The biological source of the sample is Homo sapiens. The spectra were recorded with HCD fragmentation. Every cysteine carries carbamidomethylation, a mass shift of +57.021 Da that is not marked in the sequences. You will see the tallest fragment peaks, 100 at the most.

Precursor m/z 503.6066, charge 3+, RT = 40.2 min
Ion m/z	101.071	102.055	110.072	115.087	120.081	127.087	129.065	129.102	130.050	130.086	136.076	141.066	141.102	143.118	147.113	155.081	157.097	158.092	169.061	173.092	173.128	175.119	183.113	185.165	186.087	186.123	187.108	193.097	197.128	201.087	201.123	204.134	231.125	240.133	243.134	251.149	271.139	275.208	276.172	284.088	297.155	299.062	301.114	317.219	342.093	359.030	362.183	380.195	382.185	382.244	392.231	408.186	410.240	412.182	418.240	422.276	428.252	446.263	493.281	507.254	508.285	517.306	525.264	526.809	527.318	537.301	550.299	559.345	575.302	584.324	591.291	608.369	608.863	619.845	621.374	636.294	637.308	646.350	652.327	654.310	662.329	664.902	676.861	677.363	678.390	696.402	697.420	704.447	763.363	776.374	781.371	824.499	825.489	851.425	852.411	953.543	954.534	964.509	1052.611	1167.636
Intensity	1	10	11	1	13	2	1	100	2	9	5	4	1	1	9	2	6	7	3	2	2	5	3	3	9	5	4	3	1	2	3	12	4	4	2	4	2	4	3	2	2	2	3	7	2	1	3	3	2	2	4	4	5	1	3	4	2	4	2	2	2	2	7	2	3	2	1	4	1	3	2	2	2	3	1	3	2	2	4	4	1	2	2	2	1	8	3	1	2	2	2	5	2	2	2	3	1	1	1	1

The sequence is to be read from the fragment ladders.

At charge 3+, a precursor m/z of 503.6066 gives a neutral mass of 1507.798 Da.

The y ions, taken from the C-terminus, build up from water plus a proton (19.018):
y1 147.113: +128.095 = K
y2 204.134: +57.021 = G
y3 317.219: +113.085 = L/I
y4 446.263: +129.044 = E
y5 559.345: +113.082 = L/I
y6 696.402: +137.057 = H
y7 824.499: +128.097 = K
y8 953.543: +129.044 = E
y9 1052.611: +99.068 = V
y10 1167.636: +115.025 = D
Between the last y ion and the whole peptide (MH+): 341.17 = an open gap

b ladder, read from the N-terminal end, beginning with a proton (1.007):
b? 157.097: +156.090 = a gap that could be R, or G + V
b? 271.139: +114.042 = N

The complement of y 1167.636 lies 71.04 from b 271.139: A

Reading, N- to C-terminus: <156.090>NADVEKHLELGK (unresolved stretches are given as masses). L stands for leucine or isoleucine, which have the same mass.

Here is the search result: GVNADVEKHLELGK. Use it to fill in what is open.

GV weighs 156.090, for the gap of 156.090.
Calculated mass 1507.799 Da; observed 1507.798 Da.

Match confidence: 99%
Ions assigned:
147.11  y1+ +K
204.13  y2+ +G
317.22  y3+ +L
446.26  y4+ +E
559.35  y5+ +L
696.40  y6+ +H
824.50  y7+ +K
953.54  y8+ +E
1052.61  y9+ +V
526.81  y9++
1167.64  y10+ +D
584.32  y10++
619.85  y11++ +A
676.86  y12++ +N
157.10  b2+ +GV
271.14  b3+ +N
130.09  y1-NH3+
186.12  y2-H2O+
187.11  y2-NH3+
428.25  y4-H2O+
678.39  y6-H2O+
129.10  a2+
158.09  int(NA-CO)
186.09  int(NA)
243.13  int(LE)
251.15  int(HL)
301.11  int(NAD)
362.18  int(HLE-H2O)
380.20  int(HLE)
508.29  int(EKHL)
102.06  E immonium
110.07  H immonium
677.36  y12++ M+1